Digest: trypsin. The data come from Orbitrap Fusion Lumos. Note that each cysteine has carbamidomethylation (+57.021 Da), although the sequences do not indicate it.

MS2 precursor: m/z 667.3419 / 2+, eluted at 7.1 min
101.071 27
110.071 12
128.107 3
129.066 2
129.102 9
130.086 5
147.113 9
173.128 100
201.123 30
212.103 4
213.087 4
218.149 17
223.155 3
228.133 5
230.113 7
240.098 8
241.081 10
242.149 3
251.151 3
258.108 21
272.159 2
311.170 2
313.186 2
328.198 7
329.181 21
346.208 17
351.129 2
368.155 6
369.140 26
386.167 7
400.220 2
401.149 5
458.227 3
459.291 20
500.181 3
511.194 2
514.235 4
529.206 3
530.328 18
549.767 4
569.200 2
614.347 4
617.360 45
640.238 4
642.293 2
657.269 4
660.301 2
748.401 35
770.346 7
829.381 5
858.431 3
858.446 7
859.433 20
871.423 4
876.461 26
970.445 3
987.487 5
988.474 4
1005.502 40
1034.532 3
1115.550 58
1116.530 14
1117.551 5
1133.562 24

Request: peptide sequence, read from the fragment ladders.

The neutral mass of the precursor (m/z 667.3419, 2+) is 1332.669 Da.

Start at 19.018 (water plus a proton) and follow the y series from the C-terminus:
y1 147.113: +128.095 = K
y2 218.149: +71.036 = A
y3 346.208: +128.059 = Q
y4 459.291: +113.083 = L/I
y5 530.328: +71.037 = A
y6 617.360: +87.032 = S
y7 748.401: +131.041 = M
y8 876.461: +128.060 = Q
y9 1005.502: +129.041 = E
y10 1133.562: +128.060 = Q
Delta mass, final y ion to intact peptide (MH+): 200.11 = a gap that may be L/I + S, or T + V (this step gives no order)

The b ions, taken from the N-terminus, build up from a proton (1.007):
b2 201.123: +200.116 = a gap that may be L/I + S, or T + V (this step gives no order)
b3 329.181: +128.058 = Q
b4 458.227: +129.046 = E
b? 988.474: +530.247 = a stretch that the mass alone does not identify
b? 1116.530: +128.056 = Q
(MH+ - H2O) less the final b ion: 199.14 = a gap that may be A + K (this step gives no order)

Result: {200.116}QEQMSALQAK, incomplete where a mass is shown. L = Leu or Ile.

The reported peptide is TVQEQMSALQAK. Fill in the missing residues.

200.116 = TV (calculated 200.116)
The peptide's calculated mass is 1332.671 Da.

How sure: confident, 99%
Peak identities: a2 173.128, y10-H2O 1115.550, y6 617.360, y9 1005.502, y7 748.401, b2 201.123, Imm-Q 101.071, y8 876.461, y10 1133.562, b3 329.181, internal QE 258.108, y8-NH3 859.433, y4 459.291, y5 530.328, y3 346.208, y2 218.149, b10 1116.530, y1-H2O 129.102, y1 147.113, internal QE-H2O 240.098, y8-H2O 858.446, y3-H2O 328.198, internal QE-CO 230.113, internal QEQ 386.167, internal QEQ-H2O 368.155, y9-H2O 987.487, y1-NH3 130.086, internal VQ 228.133, b9 988.474, b4 458.227, internal LQ 242.149, internal SALQ 400.220, internal ALQ 313.186, b3-H2O 311.170, internal SAL 272.159